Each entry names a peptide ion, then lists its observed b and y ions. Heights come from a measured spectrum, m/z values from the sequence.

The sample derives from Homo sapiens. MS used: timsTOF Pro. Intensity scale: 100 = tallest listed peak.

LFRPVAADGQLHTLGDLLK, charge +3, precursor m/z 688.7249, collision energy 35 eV
528.285 → 100 b10 2+
1168.647 → 79 b11
545.329 → 55 y5
755.456 → 51 b7
597.846 → 45 y11 2+
448.764 → 43 y8 2+
703.881 → 40 b13 2+
870.483 → 40 b8
1194.684 → 34 y11
658.413 → 33 y6
896.520 → 32 y8
464.256 → 29 b9 2+
846.447 → 26 b16 2+
373.281 → 21 y3
684.419 → 20 b6
1055.563 → 12 b10
1309.711 → 12 y12
759.461 → 9 y7

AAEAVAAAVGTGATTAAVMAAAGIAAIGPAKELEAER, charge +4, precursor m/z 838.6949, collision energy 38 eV
272.124 → 100 b3
934.999 → 99 y19 2+
655.341 → 83 b8
1156.618 → 83 y24 2+
513.267 → 71 b6
984.533 → 70 y20 2+
584.304 → 68 b7
869.478 → 68 y18 2+
442.230 → 64 b5
343.161 → 62 b4
734.412 → 62 y14 2+
762.923 → 54 y15 2+
1055.570 → 53 y22 2+
375.199 → 51 y3
1524.838 → 50 y15
1020.051 → 49 y21 2+
833.960 → 48 y17 2+
1212.658 → 45 y11
521.780 → 44 y9 2+
798.441 → 43 y16 2+
811.431 → 42 b10
874.463 → 41 y7
912.479 → 40 b11
754.409 → 39 b9
1220.647 → 38 y26 2+
642.351 → 35 y12 2+
1099.574 → 34 y10
969.500 → 28 b12
1042.553 → 27 y9
1040.537 → 24 b13
617.325 → 20 y5
1242.632 → 18 b15
1299.681 → 18 y28 2+
1106.094 → 11 y23 2+
1141.585 → 9 b14
1354.733 → 9 y13

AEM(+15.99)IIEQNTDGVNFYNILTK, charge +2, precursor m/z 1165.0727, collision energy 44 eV
248.160 → 100 y2
574.291 → 98 b5
348.122 → 94 b3
831.392 → 84 b7
474.329 → 73 y4
1283.663 → 73 y11
1317.599 → 67 b12
461.206 → 55 b4
1384.711 → 45 y12
1168.636 → 39 y10
1431.642 → 39 b13
751.435 → 22 y6

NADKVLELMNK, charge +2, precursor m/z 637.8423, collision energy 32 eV
528.278 → 100 b5
429.209 → 88 b4
770.404 → 78 b7
634.323 → 71 y5
505.280 → 66 y4
1089.597 → 63 y9
261.156 → 60 y2
301.114 → 60 b3
1014.529 → 40 b9
747.407 → 37 y6
392.196 → 19 y3
974.570 → 18 y8
883.488 → 15 b8
846.475 → 13 y7

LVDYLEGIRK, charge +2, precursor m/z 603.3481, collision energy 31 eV
602.362 → 100 y5
878.509 → 87 y7
328.187 → 75 b3
715.446 → 74 y6
604.334 → 66 b5
473.319 → 62 y4
1092.605 → 60 y9
993.536 → 45 y8
790.398 → 29 b7
733.377 → 17 b6
491.250 → 12 b4

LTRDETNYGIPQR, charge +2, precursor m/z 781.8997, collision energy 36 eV
400.230 → 100 y3
615.310 → 81 b5
1050.485 → 77 b9
486.267 → 67 b4
1348.660 → 67 y11
733.399 → 61 y6
570.336 → 44 y5
948.490 → 44 y8
1163.569 → 44 b10
1388.680 → 44 b12
1192.559 → 39 y10
847.442 → 35 y7
1077.532 → 32 y9